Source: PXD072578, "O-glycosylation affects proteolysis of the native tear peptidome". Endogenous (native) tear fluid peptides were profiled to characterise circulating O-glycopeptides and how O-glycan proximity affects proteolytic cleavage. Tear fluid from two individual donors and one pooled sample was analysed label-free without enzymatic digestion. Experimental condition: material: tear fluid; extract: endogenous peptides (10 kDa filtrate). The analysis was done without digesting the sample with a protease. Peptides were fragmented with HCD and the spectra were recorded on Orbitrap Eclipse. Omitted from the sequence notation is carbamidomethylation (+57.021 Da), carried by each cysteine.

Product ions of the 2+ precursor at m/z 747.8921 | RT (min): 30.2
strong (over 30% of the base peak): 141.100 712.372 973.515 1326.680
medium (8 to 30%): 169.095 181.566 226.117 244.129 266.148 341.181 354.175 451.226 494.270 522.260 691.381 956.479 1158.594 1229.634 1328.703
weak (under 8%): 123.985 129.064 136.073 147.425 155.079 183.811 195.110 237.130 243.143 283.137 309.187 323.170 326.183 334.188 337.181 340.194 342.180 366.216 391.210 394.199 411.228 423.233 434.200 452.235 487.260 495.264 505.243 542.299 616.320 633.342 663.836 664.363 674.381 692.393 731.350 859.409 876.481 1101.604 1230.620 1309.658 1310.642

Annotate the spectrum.
y2 (244.13) | y3 (341.18) | y6 (691.38) | y8 (876.48) | y9 (973.52) | y9 2+ (487.26) | y11 (1158.59) | y12 (1229.63) | y13 (1326.68) | y13 2+ (663.84) | y14 2+ (712.37) | b2 (169.10) | b3 (266.15) | b4 (337.18) | b5 (394.20) | b6 (522.26) | y1-H2O (129.06) | y2-H2O (226.12) | y3-H2O (323.17) | y9-NH3 (956.48) | y13-NH3 (1309.66) | b6-NH3 (505.24) | a2 (141.10) | a4 (309.19) | a6 (494.27) | int. GP (155.08) | int. PP (195.11) | int. GQP (283.14) | int. QPQ (354.18) | int. PPAGQ (451.23) | int. PQGPPR (633.34)

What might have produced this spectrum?
1. APPAGQPQGPPRPPQ (very strong)

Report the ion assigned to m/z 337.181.
It is b4 at m/z 337.181: the first 4 residues (APPA), charge 1+.

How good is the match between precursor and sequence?
Calc. m/z 747.8942, error -2.9 ppm.

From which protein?
Basic salivary proline-rich protein 2 (PRB2, P02812), residues 393 to 407 (shared; other genes: 1).

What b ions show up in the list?
b2, b3, b4, b5 and b6.